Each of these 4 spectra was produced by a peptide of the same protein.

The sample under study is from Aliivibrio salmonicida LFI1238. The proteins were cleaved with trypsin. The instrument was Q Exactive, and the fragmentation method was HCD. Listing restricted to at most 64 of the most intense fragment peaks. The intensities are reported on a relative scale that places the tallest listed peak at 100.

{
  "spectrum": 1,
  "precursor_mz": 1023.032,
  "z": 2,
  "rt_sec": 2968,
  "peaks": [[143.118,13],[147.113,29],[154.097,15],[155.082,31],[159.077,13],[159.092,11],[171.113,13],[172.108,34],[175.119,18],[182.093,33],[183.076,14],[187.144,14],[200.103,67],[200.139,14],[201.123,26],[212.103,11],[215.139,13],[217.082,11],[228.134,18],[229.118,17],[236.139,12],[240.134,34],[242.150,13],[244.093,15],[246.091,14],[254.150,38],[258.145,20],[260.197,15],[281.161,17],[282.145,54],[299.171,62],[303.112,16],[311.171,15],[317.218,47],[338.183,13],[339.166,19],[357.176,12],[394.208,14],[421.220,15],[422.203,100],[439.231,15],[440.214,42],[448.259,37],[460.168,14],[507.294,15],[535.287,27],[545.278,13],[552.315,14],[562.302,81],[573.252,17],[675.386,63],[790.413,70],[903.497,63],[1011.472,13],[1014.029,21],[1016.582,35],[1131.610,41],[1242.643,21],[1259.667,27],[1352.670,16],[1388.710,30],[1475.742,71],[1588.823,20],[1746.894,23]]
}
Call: QAVGTLSEQDIIDINMGLK
Certainty: very strong, 99%
Ions assigned: 143.118 is internal-AV-28 | 147.113 is y1 | 159.077 is internal-GT | 171.113 is internal-AV | 172.108 is a2 | 182.093 is b2-18 | 183.076 is b2-17 | 187.144 is internal-TL-28 | 200.103 is b2 | 200.139 is internal-IN-28 | 201.123 is internal-LS | 215.139 is internal-TL | 217.082 is internal-SE | 228.134 is internal-IN | 229.118 is internal-DI | 240.134 is internal-VGT-18 | 244.093 is internal-QD | 246.091 is internal-NM | 258.145 is internal-VGT | 260.197 is y2 | 281.161 is b3-18 | 282.145 is b3-17 | 299.171 is b3 | 303.112 is internal-NMG | 317.218 is y3 | 338.183 is b4-18 | 339.166 is b4-17 | 357.176 is internal-QDI | 439.231 is b5-18 | 440.214 is b5-17 | 448.259 is y4 | 460.168 is internal-SEQD | 545.278 is y5-17 | 552.315 is b6-18 | 562.302 is y5 | 675.386 is y6 | 790.413 is y7 | 903.497 is y8 | 1011.472 is b10-18 | 1014.029 is precursor-18^2+ | 1016.582 is y9 | 1131.610 is y10 | 1242.643 is y11-17 | 1259.667 is y11 | 1352.670 is b13-18 | 1388.710 is y12 | 1475.742 is y13 | 1588.823 is y14 | 1746.894 is y16

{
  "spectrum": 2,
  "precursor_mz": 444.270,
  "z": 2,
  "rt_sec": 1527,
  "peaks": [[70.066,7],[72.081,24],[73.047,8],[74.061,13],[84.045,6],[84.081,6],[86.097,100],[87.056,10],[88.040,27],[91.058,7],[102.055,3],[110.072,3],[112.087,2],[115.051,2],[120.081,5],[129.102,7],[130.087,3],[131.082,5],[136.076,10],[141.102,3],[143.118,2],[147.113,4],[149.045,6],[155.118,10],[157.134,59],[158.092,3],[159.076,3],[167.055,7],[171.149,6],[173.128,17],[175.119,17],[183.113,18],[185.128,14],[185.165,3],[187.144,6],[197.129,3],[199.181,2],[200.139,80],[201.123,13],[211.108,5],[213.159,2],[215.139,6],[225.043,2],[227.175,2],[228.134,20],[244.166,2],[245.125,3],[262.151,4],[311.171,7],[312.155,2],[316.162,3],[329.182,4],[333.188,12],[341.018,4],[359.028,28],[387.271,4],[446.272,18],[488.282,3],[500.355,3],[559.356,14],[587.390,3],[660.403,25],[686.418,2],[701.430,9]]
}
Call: NLTLLASR
Certainty: very strong, 99%
Ions assigned: 74.061 is imm T | 86.097 is imm L/I | 87.056 is a1 | 112.087 is imm R-17 | 131.082 is internal-AS-28 | 157.134 is internal-LA-28 | 158.092 is y1-17 | 159.076 is internal-AS | 175.119 is y1 | 185.128 is internal-LA | 187.144 is internal-LT-28 | 197.129 is internal-LT-18 | 199.181 is internal-LL-28 | 200.139 is a2 | 211.108 is b2-17 | 215.139 is internal-LT | 227.175 is internal-LL | 228.134 is b2 | 245.125 is y2-17 | 262.151 is y2 | 311.171 is b3-18 | 312.155 is b3-17 | 316.162 is y3-17 | 329.182 is b3 | 333.188 is y3 | 446.272 is y4 | 559.356 is y5 | 660.403 is y6

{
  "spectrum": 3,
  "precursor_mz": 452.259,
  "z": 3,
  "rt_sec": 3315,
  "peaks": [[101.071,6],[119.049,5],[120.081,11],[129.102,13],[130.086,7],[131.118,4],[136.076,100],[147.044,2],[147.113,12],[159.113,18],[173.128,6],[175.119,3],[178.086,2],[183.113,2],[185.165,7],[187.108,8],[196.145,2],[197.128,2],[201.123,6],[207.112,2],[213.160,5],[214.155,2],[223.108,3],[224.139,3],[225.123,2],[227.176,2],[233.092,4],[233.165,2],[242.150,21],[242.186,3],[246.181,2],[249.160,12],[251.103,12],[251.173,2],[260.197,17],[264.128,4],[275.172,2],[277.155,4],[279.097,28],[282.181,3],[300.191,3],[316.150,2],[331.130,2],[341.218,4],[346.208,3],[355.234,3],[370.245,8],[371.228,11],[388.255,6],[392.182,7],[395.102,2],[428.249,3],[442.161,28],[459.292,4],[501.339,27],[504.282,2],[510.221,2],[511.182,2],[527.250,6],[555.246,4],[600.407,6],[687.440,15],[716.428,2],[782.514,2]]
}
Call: YDYILSVLQLK
Certainty: very strong, 99%
Ions assigned: 101.071 is imm Q | 129.102 is y1-18 | 130.086 is y1-17 | 136.076 is imm Y | 147.113 is y1 | 159.113 is internal-SV-28 | 173.128 is internal-LS-28 | 183.113 is internal-LS-18 | 185.165 is internal-VL-28 | 187.108 is internal-SV | 201.123 is internal-LS | 213.160 is internal-VL | 214.155 is internal-LQ-28 | 227.176 is internal-IL | 242.150 is internal-LQ | 242.186 is y2-18 | 249.160 is internal-YI-28 | 251.103 is a2 | 251.173 is y4^2+ | 260.197 is y2 | 277.155 is internal-YI | 279.097 is b2 | 282.181 is internal-LSV-18 | 300.191 is internal-LSV | 341.218 is internal-VLQ | 355.234 is internal-LQL | 370.245 is y3-18 | 371.228 is y3-17 | 388.255 is y3 | 392.182 is internal-DYI | 428.249 is internal-SVLQ | 442.161 is b3 | 501.339 is y4 | 527.250 is a4 | 555.246 is b4 | 600.407 is y5 | 687.440 is y6 | 782.514 is y7-18

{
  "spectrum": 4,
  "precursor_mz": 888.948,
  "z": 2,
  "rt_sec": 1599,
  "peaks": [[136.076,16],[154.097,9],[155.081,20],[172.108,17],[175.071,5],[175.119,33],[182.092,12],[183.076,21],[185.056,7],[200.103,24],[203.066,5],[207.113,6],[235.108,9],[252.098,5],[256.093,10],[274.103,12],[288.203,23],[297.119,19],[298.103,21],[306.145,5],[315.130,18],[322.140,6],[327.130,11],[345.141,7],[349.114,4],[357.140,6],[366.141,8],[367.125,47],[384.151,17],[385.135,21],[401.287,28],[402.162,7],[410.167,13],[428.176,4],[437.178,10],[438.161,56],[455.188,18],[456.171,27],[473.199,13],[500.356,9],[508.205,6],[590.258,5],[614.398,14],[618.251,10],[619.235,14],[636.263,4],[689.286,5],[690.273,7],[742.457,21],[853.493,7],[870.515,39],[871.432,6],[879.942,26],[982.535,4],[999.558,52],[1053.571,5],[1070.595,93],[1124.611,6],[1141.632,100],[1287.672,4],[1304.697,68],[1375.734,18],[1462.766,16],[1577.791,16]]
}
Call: QADSAYAAEQQNVILR
Certainty: very strong, 99%
Ions assigned: 136.076 is imm Y | 172.108 is a2 | 175.071 is internal-DS-28 | 175.119 is y1 | 182.092 is b2-18 | 183.076 is b2-17 | 185.056 is internal-DS-18 | 200.103 is b2 | 203.066 is internal-DS | 207.113 is internal-AY-28 | 235.108 is internal-AY | 256.093 is internal-ADS-18 | 274.103 is internal-ADS | 288.203 is y2 | 297.119 is b3-18 | 298.103 is b3-17 | 306.145 is internal-AYA | 315.130 is b3 | 322.140 is internal-SAY | 345.141 is internal-ADSA | 384.151 is b4-18 | 385.135 is b4-17 | 401.287 is y3 | 402.162 is b4 | 455.188 is b5-18 | 456.171 is b5-17 | 473.199 is b5 | 500.356 is y4 | 614.398 is y5 | 618.251 is b6-18 | 619.235 is b6-17 | 636.263 is b6 | 689.286 is b7-18 | 690.273 is b7-17 | 742.457 is y6 | 853.493 is y7-17 | 870.515 is y7 | 879.942 is precursor-18^2+ | 982.535 is y8-17 | 999.558 is y8 | 1053.571 is y9-17 | 1070.595 is y9 | 1124.611 is y10-17 | 1141.632 is y10 | 1287.672 is y11-17 | 1304.697 is y11 | 1375.734 is y12 | 1462.766 is y13 | 1577.791 is y14

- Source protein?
  Outer membrane protein TolC (tolC, B6ELZ6).

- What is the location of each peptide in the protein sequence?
  QADSAYAAEQQNVILR (113-128), NLTLLASR (241-248), YDYILSVLQLK (404-414), QAVGTLSEQDIIDINMGLK (415-433).

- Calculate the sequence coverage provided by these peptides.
  12% of the protein: 54 of 441 residues.